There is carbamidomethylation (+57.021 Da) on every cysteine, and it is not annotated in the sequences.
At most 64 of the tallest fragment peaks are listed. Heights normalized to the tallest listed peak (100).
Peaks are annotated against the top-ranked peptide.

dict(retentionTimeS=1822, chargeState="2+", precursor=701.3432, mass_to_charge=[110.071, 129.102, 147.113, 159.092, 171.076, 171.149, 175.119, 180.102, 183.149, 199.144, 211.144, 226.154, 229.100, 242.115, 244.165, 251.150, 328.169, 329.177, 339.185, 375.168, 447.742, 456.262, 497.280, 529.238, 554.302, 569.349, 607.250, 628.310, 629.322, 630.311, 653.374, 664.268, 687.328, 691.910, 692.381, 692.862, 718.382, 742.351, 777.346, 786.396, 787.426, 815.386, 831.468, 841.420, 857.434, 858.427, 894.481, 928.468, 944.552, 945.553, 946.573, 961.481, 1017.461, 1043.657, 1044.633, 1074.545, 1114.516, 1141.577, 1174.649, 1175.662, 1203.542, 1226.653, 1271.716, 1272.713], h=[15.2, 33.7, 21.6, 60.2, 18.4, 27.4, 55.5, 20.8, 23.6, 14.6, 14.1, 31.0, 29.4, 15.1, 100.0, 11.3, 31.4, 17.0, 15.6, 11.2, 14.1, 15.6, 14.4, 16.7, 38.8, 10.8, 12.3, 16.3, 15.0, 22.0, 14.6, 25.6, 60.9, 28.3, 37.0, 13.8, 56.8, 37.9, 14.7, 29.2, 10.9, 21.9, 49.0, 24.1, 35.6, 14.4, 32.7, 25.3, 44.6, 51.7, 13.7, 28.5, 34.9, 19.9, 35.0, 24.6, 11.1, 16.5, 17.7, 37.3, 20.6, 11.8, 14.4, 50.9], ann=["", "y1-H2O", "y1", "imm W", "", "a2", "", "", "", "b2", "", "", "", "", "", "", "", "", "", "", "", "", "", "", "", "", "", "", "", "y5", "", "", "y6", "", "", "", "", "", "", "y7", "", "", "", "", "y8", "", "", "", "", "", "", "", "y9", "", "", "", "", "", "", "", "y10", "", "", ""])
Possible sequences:
1) VVWCAVGPEEQK (0.99)
Modifications: only the fixed ones
Calculated monoisotopic mass: 1400.6758 Da
Precursor error: -2.8 ppm
Matched intensity: 21%
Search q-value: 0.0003
Probably co-isolated: KPMVILGSSALQR (2+), giving y1 175.119, b2 226.154, b4 456.262, b5 569.349, y7 718.382, y8 831.468, y9 944.552, y12 1271.716

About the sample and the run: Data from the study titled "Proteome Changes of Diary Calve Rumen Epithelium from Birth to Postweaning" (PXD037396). Organism: Bos taurus. Sample conditions: strain: Holstein; material: rumen epithelium. Cleaved with trypsin. Fragmentation: HCD; instrument: Q Exactive HF.